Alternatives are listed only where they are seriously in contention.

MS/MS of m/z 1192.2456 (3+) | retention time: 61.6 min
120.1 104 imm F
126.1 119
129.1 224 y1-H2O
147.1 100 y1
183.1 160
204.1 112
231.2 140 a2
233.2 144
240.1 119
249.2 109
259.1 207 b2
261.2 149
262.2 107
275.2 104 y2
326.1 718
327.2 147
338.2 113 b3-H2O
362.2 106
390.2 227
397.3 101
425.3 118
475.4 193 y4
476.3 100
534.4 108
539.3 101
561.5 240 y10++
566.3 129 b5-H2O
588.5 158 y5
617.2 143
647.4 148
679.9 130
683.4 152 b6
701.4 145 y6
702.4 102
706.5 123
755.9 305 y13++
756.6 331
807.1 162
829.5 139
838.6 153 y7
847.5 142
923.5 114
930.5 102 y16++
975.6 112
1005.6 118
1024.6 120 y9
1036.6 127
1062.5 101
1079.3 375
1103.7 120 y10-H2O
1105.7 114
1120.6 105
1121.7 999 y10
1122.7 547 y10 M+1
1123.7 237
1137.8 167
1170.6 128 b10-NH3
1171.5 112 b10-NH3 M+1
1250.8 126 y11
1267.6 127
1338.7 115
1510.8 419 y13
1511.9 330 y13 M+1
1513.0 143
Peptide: EEPLDVNM[+15.9949]NEDGSLGVTFTPYEPGEHLISIKK
Confidence in the match: 90%
Competing matches: none
Modified residues: oxidation on M8
Elemental formula: C157H244N38O55S
Calculated mass: 3573.7185 Da
Mass error: -1.0 ppm
Matched intensity: 47%
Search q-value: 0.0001
From protein: Calponin-homology (CH) domain-containing protein (A0A913WYH0)
Residues: 2063-2094

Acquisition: Taxonomy: Exaiptasia diaphana. The enzyme used for digestion was trypsin. Tandem mass spectra were obtained on Orbitrap Fusion Lumos by means of HCD fragmentation. Expect fragment mass errors of up to 0.5 m/z.